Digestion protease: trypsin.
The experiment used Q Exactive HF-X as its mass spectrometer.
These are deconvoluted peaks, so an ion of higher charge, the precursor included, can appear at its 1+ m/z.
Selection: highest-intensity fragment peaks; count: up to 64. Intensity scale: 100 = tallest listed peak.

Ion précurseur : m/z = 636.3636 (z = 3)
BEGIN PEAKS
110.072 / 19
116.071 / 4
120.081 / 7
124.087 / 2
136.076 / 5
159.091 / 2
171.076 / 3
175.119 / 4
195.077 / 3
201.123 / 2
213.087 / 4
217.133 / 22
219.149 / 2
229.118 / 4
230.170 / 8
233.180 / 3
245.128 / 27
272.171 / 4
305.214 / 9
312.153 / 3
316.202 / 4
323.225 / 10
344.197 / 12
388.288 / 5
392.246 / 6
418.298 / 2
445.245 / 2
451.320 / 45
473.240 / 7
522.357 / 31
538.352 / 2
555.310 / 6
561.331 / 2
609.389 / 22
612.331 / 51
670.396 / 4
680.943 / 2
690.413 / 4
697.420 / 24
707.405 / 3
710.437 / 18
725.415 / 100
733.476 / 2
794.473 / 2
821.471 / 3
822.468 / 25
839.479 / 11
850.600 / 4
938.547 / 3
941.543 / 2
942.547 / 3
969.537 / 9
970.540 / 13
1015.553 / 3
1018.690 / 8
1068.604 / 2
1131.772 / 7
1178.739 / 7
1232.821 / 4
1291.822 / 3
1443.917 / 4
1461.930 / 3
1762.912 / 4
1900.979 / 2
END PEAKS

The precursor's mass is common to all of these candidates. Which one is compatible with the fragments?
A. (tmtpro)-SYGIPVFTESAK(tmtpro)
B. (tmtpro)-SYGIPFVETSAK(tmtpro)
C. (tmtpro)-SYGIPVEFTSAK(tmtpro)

(tmtpro)-SYGIPFVETSAK(tmtpro), labeled B.

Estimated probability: 0.99
Ion assignments: b4 at 725.415 | b3 at 612.331 | y1 at 451.320 | y2 at 522.357 | internal PF at 245.128 | b5 at 822.468 | a4 at 697.420 | y3 at 609.389 | internal PF-CO at 217.133 | y4 at 710.437 | internal PFV at 344.197 | y5 at 839.479 | tag ion at 305.214 | b6 at 969.537 | imm F at 120.081 | internal PFVE at 473.240 | b1 at 392.246 | b2 at 555.310 | imm Y at 136.076 | internal VE at 229.118 | y6 at 938.547 | b4-H2O at 707.405 | y5-H2O at 821.471 | internal VE-CO at 201.123 | b7 at 1068.604 | a5 at 794.473 | a6 at 941.543